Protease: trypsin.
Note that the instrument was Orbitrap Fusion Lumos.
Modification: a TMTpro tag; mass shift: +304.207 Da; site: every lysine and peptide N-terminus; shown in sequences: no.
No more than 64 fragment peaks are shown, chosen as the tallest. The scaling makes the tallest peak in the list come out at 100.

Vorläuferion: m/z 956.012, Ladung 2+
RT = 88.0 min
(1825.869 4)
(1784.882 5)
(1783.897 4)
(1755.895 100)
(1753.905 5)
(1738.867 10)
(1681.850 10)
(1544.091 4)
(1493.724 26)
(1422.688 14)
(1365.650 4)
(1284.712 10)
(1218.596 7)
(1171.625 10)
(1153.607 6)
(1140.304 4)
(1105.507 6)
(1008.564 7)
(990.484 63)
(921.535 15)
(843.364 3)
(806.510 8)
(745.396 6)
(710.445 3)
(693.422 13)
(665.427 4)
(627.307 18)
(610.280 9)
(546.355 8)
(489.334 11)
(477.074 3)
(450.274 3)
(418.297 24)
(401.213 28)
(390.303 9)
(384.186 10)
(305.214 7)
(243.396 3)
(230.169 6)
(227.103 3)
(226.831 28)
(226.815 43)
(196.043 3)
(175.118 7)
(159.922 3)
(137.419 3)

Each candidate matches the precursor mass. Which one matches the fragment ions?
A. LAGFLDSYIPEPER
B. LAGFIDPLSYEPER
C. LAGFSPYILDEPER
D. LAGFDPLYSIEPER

A, which is LAGFLDSYIPEPER. In terms of matched b and y ions, the counts are 17 for A, 14 for B, 10 for C and 10 for D.

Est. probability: 0.99
Peak labels: 990.484 is y8, 401.213 is y3, 1493.724 is y13, 418.297 is b1, 627.307 is y5, 921.535 is b6, 1422.688 is y12, 693.422 is b4, 489.334 is b2, 1284.712 is b9, 384.186 is y3-NH3, 1171.625 is b8, 390.303 is a1, 610.280 is y5-NH3, 806.510 is b5, 546.355 is b3, 305.214 is whole tag, 1218.596 is y10, 1008.564 is b7, 175.118 is y1, 1153.607 is b8-H2O, 1105.507 is y9, 665.427 is a4, 227.103 is int. PE